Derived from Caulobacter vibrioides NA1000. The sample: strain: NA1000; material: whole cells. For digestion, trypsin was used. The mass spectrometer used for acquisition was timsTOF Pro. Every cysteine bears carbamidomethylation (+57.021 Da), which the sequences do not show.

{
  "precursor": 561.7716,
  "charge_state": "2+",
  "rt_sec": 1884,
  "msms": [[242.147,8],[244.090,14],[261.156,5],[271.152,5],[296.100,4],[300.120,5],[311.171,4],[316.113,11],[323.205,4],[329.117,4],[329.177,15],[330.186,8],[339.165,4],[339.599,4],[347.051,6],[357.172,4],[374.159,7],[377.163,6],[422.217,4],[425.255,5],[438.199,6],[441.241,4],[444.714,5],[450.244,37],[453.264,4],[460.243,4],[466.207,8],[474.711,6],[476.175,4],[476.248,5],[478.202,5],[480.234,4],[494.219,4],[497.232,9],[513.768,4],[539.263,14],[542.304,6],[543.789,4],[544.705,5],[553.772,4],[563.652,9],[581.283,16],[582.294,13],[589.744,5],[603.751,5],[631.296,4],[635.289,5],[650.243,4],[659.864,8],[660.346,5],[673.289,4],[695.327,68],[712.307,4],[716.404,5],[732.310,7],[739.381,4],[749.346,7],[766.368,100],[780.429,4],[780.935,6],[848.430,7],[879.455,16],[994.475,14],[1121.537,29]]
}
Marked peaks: 450.244 y4; 581.283 y5; 695.327 y6; 766.368 y7; 879.455 y8; 994.475 y9; 244.090 b3; 357.172 b4; 673.289 b7; 749.346 y7-NH3; 339.165 b4-H2O; 712.307 b8-H2O
Call: AGDIANMGFAR
Conf.: very strong, 99%
Mods: none; Elemental formula: C47H75N15O15S; Calculated mass: 1121.5288 Da; Mass error: -0.1 ppm; Matched intensity: 46%; Neutral mass: 1121.529 Da; Order taken from the database: A1-G2, G8-R11